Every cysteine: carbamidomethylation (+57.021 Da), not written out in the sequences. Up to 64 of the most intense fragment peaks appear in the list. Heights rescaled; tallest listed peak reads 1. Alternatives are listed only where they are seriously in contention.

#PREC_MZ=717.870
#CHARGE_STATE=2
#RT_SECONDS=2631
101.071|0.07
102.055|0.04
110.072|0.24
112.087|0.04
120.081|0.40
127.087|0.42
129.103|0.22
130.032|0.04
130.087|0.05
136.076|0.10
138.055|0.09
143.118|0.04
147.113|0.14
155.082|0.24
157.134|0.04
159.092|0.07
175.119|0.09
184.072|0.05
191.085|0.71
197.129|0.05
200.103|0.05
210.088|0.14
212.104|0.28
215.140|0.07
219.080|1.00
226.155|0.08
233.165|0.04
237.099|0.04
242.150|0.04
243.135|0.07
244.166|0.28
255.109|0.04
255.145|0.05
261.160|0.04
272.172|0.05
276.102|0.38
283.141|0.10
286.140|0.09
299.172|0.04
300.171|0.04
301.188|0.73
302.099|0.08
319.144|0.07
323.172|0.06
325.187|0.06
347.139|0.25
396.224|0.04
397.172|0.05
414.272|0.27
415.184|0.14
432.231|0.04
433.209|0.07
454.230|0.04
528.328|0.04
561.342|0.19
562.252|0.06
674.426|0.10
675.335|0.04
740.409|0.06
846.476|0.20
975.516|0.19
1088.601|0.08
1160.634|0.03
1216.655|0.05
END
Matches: {"M[Oxidation]AGALEGDIFIGPK": "80%", "M[Oxidation]AGALEGDLFIGPK": "15%"}
Peak labels for the leading candidate:
102.055,imm(E)
120.081,imm(F)
129.103,y1-H2O
130.087,y1-NH3
147.113,y1
155.082,b2-CH4SO
191.085,a2
200.103,internal AGA
212.104,b3-CH4SO
215.140,internal LE-CO
219.080,b2
226.155,y2-H2O
233.165,internal IF-CO
242.150,internal GAL
243.135,internal LE
244.166,y2
261.160,internal IF
276.102,b3
283.141,b4-CH4SO
286.140,internal GDI
301.188,y3
302.099,internal EGD
319.144,a4
347.139,b4
396.224,b5-CH4SO
414.272,y4
415.184,internal LEGD
433.209,internal GDIF
561.342,y5
674.426,y6
846.476,y8
975.516,y9
1088.601,y10
1216.655,y12

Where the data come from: Organism: Homo sapiens. Conditions of this sample: clinical group: histologically normal; time: adult; material: B cells; extract: basic reversed-phase peptide fractionation; method: basic reversed-phase fractionation, LTQ Orbitrap Velos; fraction: 22. Spectra were acquired by HCD fragmentation.